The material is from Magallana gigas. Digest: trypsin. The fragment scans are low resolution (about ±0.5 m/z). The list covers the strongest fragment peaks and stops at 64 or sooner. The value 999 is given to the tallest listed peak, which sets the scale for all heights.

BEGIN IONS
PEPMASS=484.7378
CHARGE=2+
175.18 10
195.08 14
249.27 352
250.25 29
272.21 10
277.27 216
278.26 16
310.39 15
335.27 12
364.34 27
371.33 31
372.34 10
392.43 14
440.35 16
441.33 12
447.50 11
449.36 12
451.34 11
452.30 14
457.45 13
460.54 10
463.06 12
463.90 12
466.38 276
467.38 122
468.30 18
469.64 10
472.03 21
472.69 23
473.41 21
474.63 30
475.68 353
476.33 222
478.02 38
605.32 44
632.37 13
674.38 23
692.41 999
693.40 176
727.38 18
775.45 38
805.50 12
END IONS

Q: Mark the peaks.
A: y6 = 605.32, y7 +S = 692.41, b2 +YI = 277.27, b3 +S = 364.34, y7-H2O = 674.38, a2 = 249.27, parent-H2O++ = 475.68, y7 isotope = 693.40

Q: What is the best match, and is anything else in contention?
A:
1) YISGTNADK | probable

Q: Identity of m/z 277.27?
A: m/z 277.27 is labelled b2, which refers to the first 2 residues (YI), charge 1+.

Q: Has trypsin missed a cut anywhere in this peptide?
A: No missed cleavages.

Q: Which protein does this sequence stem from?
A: Heme-binding protein 2 (CGI_10001109, K1PGA1), residues 90 to 98 (other genes whose proteins hold it: 1).

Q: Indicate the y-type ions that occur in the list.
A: y6 and y7.